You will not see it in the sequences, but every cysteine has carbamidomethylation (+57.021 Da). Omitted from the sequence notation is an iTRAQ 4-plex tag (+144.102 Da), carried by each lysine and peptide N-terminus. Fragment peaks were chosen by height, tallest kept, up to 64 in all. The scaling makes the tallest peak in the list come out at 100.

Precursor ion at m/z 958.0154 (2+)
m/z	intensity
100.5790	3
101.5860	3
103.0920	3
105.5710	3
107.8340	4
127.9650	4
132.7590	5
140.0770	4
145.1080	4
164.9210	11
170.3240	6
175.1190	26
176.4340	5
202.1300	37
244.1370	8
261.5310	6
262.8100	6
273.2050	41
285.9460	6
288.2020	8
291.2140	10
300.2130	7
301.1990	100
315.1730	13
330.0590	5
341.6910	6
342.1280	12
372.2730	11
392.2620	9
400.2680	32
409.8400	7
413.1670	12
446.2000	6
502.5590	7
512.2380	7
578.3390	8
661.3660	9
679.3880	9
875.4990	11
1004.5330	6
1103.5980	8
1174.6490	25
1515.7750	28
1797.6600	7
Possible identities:
1. GVVPEDAVETLAGSLGTR (prob. 99%)
Modified residues: only the fixed ones
Chemical formula: C79[13C]3H139N22[15N]O29
Monoisotopic mass: 1914.0180 Da
Precursor error: -0.9 ppm
Explained intensity: 70%
Cleavages seen: 9 of 17
Explained peaks:
301.1990: b2
273.2050: a2
202.1300: b1
400.2680: b3
1515.7750: y15
175.1190: y1
1174.6490: y12
315.1730: y3-H2O
413.1670: PEDA internal
342.1280: PED internal
372.2730: a3
875.4990: y9
661.3660: y7
1103.5980: y11
512.2380: PEDAV internal
1004.5330: y10
145.1080: tag ion

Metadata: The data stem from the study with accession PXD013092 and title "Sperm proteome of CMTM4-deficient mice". The sample derives from Mus musculus. Digested with trypsin. Data acquired on Q Exactive.